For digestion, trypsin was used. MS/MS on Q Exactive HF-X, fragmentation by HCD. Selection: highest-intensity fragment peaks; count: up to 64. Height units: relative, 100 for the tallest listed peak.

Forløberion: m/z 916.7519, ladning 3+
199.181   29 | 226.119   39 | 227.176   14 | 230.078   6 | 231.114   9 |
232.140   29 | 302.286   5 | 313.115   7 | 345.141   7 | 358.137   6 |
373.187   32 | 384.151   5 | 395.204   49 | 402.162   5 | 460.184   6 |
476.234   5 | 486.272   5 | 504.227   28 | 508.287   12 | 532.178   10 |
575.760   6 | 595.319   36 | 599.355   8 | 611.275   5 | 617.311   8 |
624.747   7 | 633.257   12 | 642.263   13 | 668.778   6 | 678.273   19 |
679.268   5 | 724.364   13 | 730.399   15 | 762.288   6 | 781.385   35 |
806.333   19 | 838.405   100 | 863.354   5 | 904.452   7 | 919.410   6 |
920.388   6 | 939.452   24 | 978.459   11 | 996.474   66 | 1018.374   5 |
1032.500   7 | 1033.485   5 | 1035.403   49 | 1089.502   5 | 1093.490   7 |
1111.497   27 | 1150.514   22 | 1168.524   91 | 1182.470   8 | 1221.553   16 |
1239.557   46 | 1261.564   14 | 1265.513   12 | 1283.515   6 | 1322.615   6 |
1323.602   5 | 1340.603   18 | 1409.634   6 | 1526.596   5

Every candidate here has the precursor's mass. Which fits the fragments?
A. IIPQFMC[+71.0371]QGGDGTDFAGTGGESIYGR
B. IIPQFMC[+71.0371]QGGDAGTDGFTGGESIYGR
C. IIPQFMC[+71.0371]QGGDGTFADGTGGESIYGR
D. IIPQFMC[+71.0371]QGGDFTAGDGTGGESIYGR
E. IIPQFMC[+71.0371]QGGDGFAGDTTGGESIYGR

Option D, IIPQFMC[+71.0371]QGGDFTAGDGTGGESIYGR. Tally of matched b and y ions: 16 for A, 15 for B, 17 for C, 19 for D and 15 for E.

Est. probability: 90%
Peak labels: 199.181 a2, 226.119 internal PQ, 227.176 b2, 230.078 internal GGD, 232.140 y2, 345.141 internal TAGD, 358.137 internal QGGD, 373.187 internal PQF, 395.204 y3, 486.272 internal IPQF, 504.227 internal PQFM, 508.287 y4, 575.760 y12-H2O++, 595.319 y5, 599.355 b5, 611.275 y13-H2O++, 678.273 internal PQFMC[+71.0371], 724.364 y6, 730.399 b6, 781.385 y7, 806.333 internal PQFMC[+71.0371]Q, 838.405 y8, 904.452 b7, 939.452 y9, 978.459 y10-H2O, 996.474 y10, 1032.500 b8, 1093.490 y11-H2O, 1111.497 y11, 1150.514 y12-H2O, 1168.524 y12, 1221.553 y13-H2O, 1239.557 y13, 1261.564 b11, 1340.603 y14